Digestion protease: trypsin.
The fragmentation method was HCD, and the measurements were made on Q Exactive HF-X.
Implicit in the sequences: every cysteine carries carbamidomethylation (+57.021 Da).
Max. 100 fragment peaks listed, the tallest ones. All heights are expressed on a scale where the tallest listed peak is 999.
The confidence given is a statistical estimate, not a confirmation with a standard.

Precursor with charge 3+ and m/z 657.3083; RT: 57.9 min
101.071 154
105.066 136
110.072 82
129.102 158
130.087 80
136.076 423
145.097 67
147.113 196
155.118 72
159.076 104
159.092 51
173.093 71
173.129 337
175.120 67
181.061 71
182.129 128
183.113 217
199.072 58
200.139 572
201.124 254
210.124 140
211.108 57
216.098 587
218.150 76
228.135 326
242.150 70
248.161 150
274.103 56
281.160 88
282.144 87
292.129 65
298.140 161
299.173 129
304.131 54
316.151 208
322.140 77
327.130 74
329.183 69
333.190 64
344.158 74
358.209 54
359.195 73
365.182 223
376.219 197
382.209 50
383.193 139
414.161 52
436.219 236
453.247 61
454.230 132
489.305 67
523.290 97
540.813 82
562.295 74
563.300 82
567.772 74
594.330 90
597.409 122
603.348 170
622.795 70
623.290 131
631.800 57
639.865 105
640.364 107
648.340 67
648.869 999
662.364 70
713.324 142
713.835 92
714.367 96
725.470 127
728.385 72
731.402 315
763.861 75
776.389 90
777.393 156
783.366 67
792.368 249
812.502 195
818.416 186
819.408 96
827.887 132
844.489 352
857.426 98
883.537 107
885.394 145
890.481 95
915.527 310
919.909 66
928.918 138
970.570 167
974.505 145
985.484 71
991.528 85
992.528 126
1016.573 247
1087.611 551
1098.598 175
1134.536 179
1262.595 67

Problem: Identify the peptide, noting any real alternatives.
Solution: LSDAGTYQCGVSHAFGTAK [0.99]

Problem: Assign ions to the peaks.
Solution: 200.139 = y2-H2O, 136.076 = imm(Y), 173.129 = a2, 201.124 = b2, 792.368 = y15++, 183.113 = b2-H2O, 316.151 = b3, 376.219 = y4, 147.113 = y1, 818.416 = y8, 1134.536 = y11, 298.140 = b3-H2O, 129.102 = y1-H2O, 101.071 = imm(Q), 974.505 = y10, 885.394 = y17++, 928.918 = y18++, 827.887 = y16++, 623.290 = y12-NH3++, 523.290 = y5, 594.330 = y6, 110.072 = imm(H), 130.087 = y1-NH3, 322.140 = internal GTY, 218.150 = y2, 763.861 = y14++, 567.772 = y11++, 359.195 = y4-NH3, 622.795 = y12-H2O++, 1262.595 = y12, 783.366 = y15-H2O++, 919.909 = y18-H2O++, 631.800 = y12++, 274.103 = internal SDA, 358.209 = y4-H2O, 304.131 = internal GTY-H2O
Apparently also in the isolation window: QVATALQNLQTK (2+, m/z 657.87): 228.135 = b2, 248.161 = y2, 299.173 = b3, 489.305 = y4, 603.348 = y5, 731.402 = y6, 844.489 = y7, 915.527 = y8, 1016.573 = y9, 1087.611 = y10